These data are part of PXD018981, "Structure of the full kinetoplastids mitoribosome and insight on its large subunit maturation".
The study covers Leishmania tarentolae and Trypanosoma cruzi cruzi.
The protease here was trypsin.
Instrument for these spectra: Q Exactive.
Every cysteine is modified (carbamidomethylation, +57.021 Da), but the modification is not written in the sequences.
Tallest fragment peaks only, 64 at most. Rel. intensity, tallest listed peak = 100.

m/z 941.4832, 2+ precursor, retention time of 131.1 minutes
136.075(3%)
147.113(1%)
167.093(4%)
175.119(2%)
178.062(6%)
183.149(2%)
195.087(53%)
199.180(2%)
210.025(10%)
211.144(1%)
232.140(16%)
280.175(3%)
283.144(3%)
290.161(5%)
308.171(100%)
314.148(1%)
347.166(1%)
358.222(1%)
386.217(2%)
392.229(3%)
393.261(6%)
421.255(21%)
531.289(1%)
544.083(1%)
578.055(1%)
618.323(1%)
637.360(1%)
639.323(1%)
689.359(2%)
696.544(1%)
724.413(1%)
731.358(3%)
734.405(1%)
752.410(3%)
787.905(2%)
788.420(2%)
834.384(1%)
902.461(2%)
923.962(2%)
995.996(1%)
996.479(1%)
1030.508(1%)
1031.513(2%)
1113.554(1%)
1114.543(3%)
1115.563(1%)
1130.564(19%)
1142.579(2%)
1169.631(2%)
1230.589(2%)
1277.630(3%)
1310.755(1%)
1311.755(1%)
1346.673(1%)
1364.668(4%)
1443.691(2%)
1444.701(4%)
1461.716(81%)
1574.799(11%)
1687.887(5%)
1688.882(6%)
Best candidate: GHLLPSFPMNVASAIDGR
Estimated probability: 0.99
Lower-ranked matches: nothing close
PTMs: none
Chemical formula: C83H132N24O24S
Bond coverage: 14 of 17
Order taken from the database: G1-H2, P8-M9, A14-I15
Peak assignments:
167.093,a2
175.119,y1
183.149,int. LP-CO
195.087,b2
211.144,int. LP
232.140,y2
280.175,a3
290.161,b3-H2O
308.171,b3
347.166,y3
393.261,a4
421.255,b4
531.289,y5
618.323,y6
639.323,y12^2
689.359,y7
724.413,a7
731.358,y14^2
734.405,b7-H2O
752.410,b7
787.905,y15^2
788.420,y8
902.461,y9
1130.564,y11
1277.630,y12
1364.668,y13
1443.691,y14-H2O
1444.701,y14-NH3
1461.716,y14
1574.799,y15
1687.887,y16
1688.882,y16 isotope